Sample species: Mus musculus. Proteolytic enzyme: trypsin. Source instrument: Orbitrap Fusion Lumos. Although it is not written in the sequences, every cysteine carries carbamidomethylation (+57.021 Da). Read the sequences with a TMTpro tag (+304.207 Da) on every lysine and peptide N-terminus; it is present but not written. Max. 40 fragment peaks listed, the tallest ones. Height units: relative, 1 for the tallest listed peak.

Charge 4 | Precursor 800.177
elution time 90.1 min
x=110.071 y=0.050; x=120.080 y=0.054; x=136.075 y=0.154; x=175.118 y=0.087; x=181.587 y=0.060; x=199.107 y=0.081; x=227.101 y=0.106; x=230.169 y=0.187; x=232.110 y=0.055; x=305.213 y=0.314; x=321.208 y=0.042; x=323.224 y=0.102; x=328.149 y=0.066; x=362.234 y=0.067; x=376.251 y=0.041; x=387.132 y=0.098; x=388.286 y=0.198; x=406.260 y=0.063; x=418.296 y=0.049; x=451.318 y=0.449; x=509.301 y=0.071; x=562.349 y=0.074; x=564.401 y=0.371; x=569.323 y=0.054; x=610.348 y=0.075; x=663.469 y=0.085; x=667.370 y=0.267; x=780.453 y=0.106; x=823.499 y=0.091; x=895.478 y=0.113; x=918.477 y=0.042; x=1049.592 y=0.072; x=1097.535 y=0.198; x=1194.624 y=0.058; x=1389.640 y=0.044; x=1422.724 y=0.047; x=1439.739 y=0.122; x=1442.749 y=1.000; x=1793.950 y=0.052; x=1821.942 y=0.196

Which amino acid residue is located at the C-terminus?
K (lysine).

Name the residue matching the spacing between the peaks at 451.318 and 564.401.
A residue mass of 113.084, that of leucine or isoleucine (L/I), matches the observed gap of 113.083.

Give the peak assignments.
y1	451.318
y2	564.401
y3	663.469
y4	823.499
y6	1049.592
b1	362.234
b2	509.301
b3	610.348
b4	667.370
b5	780.453
b6	895.478
b8	1097.535
b10	1389.640
b11	1821.942
a11	1793.950
int(TP)	199.107
int(PE)	227.101
int(PET)	328.149
int(PEC)	387.132
int(EK)	562.349
imm(F)	120.080
imm(Y)	136.075
tag ion	305.213

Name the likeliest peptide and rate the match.
#1 GFTGIDSDYEKPETPECVLK (99%)